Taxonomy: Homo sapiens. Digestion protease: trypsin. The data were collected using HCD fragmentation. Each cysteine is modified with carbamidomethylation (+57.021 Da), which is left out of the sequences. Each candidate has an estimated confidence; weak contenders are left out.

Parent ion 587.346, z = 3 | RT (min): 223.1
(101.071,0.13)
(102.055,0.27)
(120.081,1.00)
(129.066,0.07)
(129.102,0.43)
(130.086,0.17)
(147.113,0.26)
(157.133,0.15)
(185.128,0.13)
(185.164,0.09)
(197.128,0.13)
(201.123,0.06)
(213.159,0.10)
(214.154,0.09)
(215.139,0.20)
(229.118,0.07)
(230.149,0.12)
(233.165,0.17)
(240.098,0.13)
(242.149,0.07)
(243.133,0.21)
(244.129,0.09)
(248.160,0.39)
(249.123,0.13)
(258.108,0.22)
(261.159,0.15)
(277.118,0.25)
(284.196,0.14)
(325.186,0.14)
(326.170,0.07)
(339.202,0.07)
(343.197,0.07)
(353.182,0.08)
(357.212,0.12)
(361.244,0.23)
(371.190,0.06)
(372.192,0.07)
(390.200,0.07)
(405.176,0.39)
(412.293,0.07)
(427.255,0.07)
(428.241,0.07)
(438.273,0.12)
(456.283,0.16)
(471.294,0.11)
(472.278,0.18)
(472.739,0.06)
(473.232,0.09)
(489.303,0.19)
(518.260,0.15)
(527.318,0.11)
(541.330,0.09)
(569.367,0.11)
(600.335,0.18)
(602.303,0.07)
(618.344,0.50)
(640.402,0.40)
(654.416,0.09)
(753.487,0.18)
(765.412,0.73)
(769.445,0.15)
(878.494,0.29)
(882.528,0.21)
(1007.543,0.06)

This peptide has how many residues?
15 amino acid residues.

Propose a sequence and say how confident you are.
* LDKVLALELFEQITK (prob. 99%)

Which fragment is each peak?
immonium F 120.08
y(6) 765.41
y(5) 618.34
y(1)-H2O 129.10
b(6) 640.40
y(2) 248.16
FEQ internal 405.18
y(7) 878.49
immonium E 102.06
y(1) 147.11
FE internal 277.12
y(3) 361.24
EQ internal 258.11
LE internal 243.13
b(8) 882.53
IT internal 215.14
y(4) 489.30
b(7) 753.49
y(5)-H2O 600.34
y(4)-NH3 472.28
LF-CO internal 233.17
y(1)-NH3 130.09
b(4) 456.28
LA-CO internal 157.13
LFEQ internal 518.26
LF internal 261.16
VLA internal 284.20
FE-CO internal 249.12
immonium Q 101.07
LA internal 185.13
EQ-H2O internal 240.10
IT-H2O internal 197.13
b(3) 357.21
b(4)-H2O 438.27
y(2)-H2O 230.15
y(4)-H2O 471.29
b(5) 569.37
VL internal 213.16
VL-CO internal 185.16
DK internal 244.13
QI-CO internal 214.15
EQI-H2O internal 353.18
b(3)-H2O 339.20
ELF internal 390.20
ELF-H2O internal 372.19
DKV internal 343.20
QI internal 242.15
KVLA internal 412.29
b(2) 229.12
LALE internal 427.26
a(2) 201.12
y(8) 1007.54
EQI internal 371.19

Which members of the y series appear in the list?
y1, y2, y3, y4, y5, y6, y7 and y8.

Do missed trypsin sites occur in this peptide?
It contains 1, located after K3.

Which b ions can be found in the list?
b2, b3, b4, b5, b6, b7 and b8.

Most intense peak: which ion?
The annotation at m/z 120.081 is immonium F, which stands for the immonium ion of phenylalanine.